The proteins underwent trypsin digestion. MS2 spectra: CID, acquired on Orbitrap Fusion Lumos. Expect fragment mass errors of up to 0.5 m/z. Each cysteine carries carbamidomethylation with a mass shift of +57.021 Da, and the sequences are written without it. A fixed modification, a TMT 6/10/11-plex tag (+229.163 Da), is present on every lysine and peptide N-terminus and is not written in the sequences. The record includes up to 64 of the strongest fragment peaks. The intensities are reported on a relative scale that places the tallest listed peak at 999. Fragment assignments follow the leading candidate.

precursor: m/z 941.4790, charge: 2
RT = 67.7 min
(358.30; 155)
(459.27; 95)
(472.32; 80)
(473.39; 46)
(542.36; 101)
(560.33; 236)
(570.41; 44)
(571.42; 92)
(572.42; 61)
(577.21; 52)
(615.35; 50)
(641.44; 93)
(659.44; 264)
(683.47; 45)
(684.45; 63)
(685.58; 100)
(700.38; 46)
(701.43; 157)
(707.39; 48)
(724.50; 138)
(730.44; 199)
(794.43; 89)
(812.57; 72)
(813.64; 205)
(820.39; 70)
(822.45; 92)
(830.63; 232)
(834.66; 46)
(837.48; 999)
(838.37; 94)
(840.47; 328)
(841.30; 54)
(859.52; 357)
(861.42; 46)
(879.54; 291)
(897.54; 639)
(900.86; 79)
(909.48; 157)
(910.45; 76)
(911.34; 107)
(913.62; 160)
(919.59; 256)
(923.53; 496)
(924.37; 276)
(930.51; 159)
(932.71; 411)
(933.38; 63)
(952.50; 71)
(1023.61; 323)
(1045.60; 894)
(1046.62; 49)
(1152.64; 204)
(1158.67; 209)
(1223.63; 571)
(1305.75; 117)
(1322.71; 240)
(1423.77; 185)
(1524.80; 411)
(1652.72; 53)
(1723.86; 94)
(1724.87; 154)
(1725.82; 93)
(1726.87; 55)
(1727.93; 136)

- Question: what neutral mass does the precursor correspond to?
  1880.943 Da, i.e. (m/z − 1.00728) × 2.

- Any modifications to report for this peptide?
  No, there is none to report.

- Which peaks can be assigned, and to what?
  577.21 (y5) | 724.50 (y6) | 837.48 (y7) | 952.50 (y8) | 1023.61 (y9) | 1152.64 (y10) | 1223.63 (y11) | 1322.71 (y12) | 1423.77 (y13) | 1524.80 (y14) | 358.30 (b1) | 459.27 (b2) | 659.44 (b4) | 730.44 (b5) | 859.52 (b6) | 930.51 (b7) | 1045.60 (b8) | 1158.67 (b9) | 1305.75 (b10) | 707.39 (y6-NH3) | 820.39 (y7-NH3) | 542.36 (b3-H2O) | 641.44 (b4-H2O) | 913.62 (b7-NH3) | 560.33 (b3 or y5-NH3) | 932.71 (p-H2O 2+) | 838.37 (y7 M+1) | 1046.62 (b8 M+1)

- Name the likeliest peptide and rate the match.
  QTTVAEADIFNNSSR (confidence 99%)

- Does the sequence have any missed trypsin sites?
  None present.